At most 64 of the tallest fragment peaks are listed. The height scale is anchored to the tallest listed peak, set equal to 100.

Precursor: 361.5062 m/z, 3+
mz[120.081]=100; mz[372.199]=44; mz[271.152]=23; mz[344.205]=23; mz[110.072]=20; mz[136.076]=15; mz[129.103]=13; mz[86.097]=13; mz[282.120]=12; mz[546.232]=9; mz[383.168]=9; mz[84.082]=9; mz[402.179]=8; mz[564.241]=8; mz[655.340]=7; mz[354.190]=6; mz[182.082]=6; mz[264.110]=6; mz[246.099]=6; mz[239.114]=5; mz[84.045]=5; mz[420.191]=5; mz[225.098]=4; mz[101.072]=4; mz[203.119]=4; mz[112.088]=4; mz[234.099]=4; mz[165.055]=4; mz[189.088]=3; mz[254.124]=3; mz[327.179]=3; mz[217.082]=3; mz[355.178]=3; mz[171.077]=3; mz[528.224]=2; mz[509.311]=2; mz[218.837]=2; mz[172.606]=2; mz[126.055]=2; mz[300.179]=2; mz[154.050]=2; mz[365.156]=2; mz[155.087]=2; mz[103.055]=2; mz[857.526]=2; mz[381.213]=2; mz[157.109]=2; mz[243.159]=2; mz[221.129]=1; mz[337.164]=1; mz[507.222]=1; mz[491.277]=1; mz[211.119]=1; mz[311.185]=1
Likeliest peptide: RNTFGSHTY (prob. 99%)
Monoisotopic mass: 1081.4941 Da
Precursor mass error: +2.5 ppm
Share of listed intensity explained: 74%
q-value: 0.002
Protein match: SMC5-SMC6 complex localization factor protein 1 (SLF1, Q9BQI6)
Position in protein: 283-291
Precursor neutral mass: 1081.497 Da
Residues whose order the peaks leave open: R1-N2, H7-T8
Peaks accounted for:
mz[120.081]=100 [imm(F)]; mz[372.199]=44 [b(3)]; mz[271.152]=23 [b(2)]; mz[344.205]=23 [a(3)]; mz[110.072]=20 [imm(H)]; mz[136.076]=15 [imm(Y)]; mz[129.103]=13 [unknown]; mz[86.097]=13 [unknown]; mz[282.120]=12 [internal GSH]; mz[546.232]=9 [y(5)-H2O]; mz[383.168]=9 [internal GSHT]; mz[84.082]=9 [unknown]; mz[402.179]=8 [y(3)-H2O]; mz[564.241]=8 [y(5)]; mz[655.340]=7 [unknown]; mz[354.190]=6 [b(3)-H2O]; mz[182.082]=6 [y(1)]; mz[264.110]=6 [internal GSH-H2O]; mz[246.099]=6 [unknown]; mz[239.114]=5 [internal HT]; mz[84.045]=5 [unknown]; mz[420.191]=5 [y(3)]; mz[225.098]=4 [internal SH]; mz[101.072]=4 [unknown]; mz[203.119]=4 [unknown]; mz[112.088]=4 [imm(R-NH3)]; mz[234.099]=4 [unknown]; mz[165.055]=4 [unknown]; mz[189.088]=3 [unknown]; mz[254.124]=3 [b(2)-NH3]; mz[327.179]=3 [unknown]; mz[217.082]=3 [unknown]; mz[355.178]=3 [b(3)-NH3]; mz[171.077]=3 [unknown]; mz[528.224]=2 [unknown]; mz[509.311]=2 [unknown]; mz[218.837]=2 [unknown]; mz[172.606]=2 [unknown]; mz[126.055]=2 [unknown]; mz[300.179]=2 [unknown]; mz[154.050]=2 [unknown]; mz[365.156]=2 [unknown]; mz[155.087]=2 [unknown]; mz[103.055]=2 [unknown]; mz[857.526]=2 [unknown]; mz[381.213]=2 [unknown]; mz[157.109]=2 [unknown]; mz[243.159]=2 [a(2)]; mz[221.129]=1 [unknown]; mz[337.164]=1 [unknown]; mz[507.222]=1 [y(4)]; mz[491.277]=1 [unknown]; mz[211.119]=1 [internal HT-CO]; mz[311.185]=1 [unknown]

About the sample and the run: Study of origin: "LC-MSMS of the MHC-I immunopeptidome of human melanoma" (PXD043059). The sample was prepared from Homo sapiens. Recorded for this sample: extract: MHC class I immunoprecipitated peptides. Sample preparation did not include digestion with a protease. The instrument in this experiment was orbitrap.